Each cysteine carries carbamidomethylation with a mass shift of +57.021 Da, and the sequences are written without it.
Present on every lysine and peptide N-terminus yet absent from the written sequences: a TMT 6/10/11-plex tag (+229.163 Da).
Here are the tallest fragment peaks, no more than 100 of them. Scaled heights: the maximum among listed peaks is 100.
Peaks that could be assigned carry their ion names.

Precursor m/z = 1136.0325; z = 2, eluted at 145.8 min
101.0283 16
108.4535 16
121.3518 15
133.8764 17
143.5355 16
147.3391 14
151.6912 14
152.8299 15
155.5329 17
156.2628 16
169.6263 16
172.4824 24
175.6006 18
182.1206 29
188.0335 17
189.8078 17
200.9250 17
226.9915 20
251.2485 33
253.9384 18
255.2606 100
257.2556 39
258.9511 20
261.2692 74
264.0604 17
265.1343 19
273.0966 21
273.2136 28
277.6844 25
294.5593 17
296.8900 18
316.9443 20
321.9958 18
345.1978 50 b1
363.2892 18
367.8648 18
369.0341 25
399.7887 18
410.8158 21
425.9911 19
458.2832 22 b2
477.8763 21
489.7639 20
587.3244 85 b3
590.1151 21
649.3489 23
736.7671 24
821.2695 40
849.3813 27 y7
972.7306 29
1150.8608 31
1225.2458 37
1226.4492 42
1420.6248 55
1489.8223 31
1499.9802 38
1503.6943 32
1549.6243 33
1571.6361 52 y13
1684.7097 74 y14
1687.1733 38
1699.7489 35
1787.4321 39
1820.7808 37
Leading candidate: DLELSCAQFEATEQNMR
Estimated probability: 0.90
Modified residues: only the fixed ones
Chemical formula: C91[13C]4H152N25[15N]O34S2
Matched intensity: 17%
Backbone bonds with an ion: 5 of 16
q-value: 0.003
Observed mass: 2270.050 Da

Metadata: Taxon: Mytilus galloprovincialis. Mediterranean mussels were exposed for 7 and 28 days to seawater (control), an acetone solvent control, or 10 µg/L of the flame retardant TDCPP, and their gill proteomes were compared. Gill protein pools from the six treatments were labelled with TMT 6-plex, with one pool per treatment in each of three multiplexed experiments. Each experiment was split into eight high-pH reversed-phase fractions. Recorded for this sample: run type: fraction series; material: gills; mixed conditions: control, solvent control (acetone) and TDCPP 10 µg/L at 7 and 28 days; extract: high pH reversed-phase peptide fraction; fraction: fraction 2. Digestion protease: trypsin. MS instrument: LTQ Orbitrap Elite.